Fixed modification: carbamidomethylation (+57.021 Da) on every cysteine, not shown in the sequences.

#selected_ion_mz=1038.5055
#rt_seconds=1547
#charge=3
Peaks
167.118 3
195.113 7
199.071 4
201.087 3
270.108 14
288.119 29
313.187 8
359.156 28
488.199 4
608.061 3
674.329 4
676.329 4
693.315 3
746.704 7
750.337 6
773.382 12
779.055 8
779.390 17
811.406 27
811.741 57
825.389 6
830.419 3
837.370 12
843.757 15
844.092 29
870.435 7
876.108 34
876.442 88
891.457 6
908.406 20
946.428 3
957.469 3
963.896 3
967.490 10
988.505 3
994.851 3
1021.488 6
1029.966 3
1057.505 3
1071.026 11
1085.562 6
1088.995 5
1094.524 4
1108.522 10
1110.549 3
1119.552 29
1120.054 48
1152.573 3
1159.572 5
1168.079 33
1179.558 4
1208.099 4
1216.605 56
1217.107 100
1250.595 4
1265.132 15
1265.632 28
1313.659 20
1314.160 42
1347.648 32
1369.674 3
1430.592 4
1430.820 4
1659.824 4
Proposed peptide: [Acetyl]-SSAAEPPPPPPPESAPSKPAASIASGGSNSSNK [secure]
Molecular formula: C132H209N37O50
Monoisotopic mass: 3112.4949 Da
Share of listed intensity explained: 62%
Protein match: SWI/SNF-related matrix-associated actin-dependent regulator of chromatin subfamily A member 5 (SMARCA5, O60264)
Position in protein: 2-34
Order not fixed by the main ion series: S1-A3, P11-A15, P16-K18, G27-K33
Explained peaks: 199.071 = b2-H2O | 270.108 = b3-H2O | 288.119 = b3 | 313.187 = int. PSK | 359.156 = b4 | 488.199 = b5 | 674.329 = y15++ | 693.315 = y7 | 750.337 = y8 | 773.382 = y17-NH3++ | 830.419 = y18++ | 837.370 = y9 | 908.406 = y10 | 1021.488 = y11 | 1071.026 = y23++ | 1108.522 = y12 | 1110.549 = y24-H2O++ | 1119.552 = y24++ | 1120.054 = y24++ isotope | 1159.572 = y25-NH3++ | 1168.079 = y25++ | 1179.558 = y13 | 1208.099 = y26-NH3++ | 1216.605 = y26++ | 1217.107 = y26++ isotope | 1250.595 = y14 | 1265.132 = y27++ | 1265.632 = y27++ isotope | 1313.659 = y28++ | 1314.160 = y28++ isotope | 1347.648 = y15 | 1369.674 = y29-NH3++ | 1659.824 = y18

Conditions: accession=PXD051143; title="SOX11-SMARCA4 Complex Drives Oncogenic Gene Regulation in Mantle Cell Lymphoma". The specimen is from Homo sapiens. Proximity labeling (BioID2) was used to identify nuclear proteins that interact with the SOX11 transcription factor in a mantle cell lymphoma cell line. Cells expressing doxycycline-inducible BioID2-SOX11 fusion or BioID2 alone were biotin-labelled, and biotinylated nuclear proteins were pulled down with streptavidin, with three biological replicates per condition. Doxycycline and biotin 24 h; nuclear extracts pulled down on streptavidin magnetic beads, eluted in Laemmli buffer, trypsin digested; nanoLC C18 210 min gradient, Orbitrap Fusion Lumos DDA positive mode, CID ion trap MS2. Sample details: strain: JVM2; material: nuclear protein extract; genotype: BioID2-SOX11 fusion; treatment: doxycycline 0.1 ug/mL and biotin 50 uM; time: 24 h; extract: streptavidin pull-down of biotinylated proteins. Peptides were generated by digestion with trypsin. How were the spectra acquired? On Orbitrap Fusion Lumos, using HCD.